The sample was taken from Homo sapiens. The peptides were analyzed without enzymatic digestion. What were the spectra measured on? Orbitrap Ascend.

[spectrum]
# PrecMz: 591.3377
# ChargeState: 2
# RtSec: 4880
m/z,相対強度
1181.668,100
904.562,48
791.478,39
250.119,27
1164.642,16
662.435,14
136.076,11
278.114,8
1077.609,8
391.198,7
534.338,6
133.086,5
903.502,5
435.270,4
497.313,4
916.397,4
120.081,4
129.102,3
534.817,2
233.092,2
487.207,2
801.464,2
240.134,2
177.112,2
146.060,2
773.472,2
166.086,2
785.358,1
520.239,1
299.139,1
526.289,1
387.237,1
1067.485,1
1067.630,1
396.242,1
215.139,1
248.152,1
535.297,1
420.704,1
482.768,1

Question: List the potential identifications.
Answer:
#1 NYIEKVRFL (0.99)

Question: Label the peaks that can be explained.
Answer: 1181.668 [precursor] | 904.562 [y7] | 791.478 [y6] | 250.119 [a2] | 662.435 [y5] | 136.076 [immonium Y] | 278.114 [b2] | 391.198 [b3] | 534.338 [y4] | 903.502 [b7] | 435.270 [y3] | 120.081 [immonium F] | 773.472 [y6-H2O] | 520.239 [b4] | 387.237 [y6-H2O++] | 1067.630 [y8] | 396.242 [y6++]

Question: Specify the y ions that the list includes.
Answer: y3, y4, y5, y6, y7 and y8.

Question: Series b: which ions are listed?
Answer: b2, b3, b4 and b7.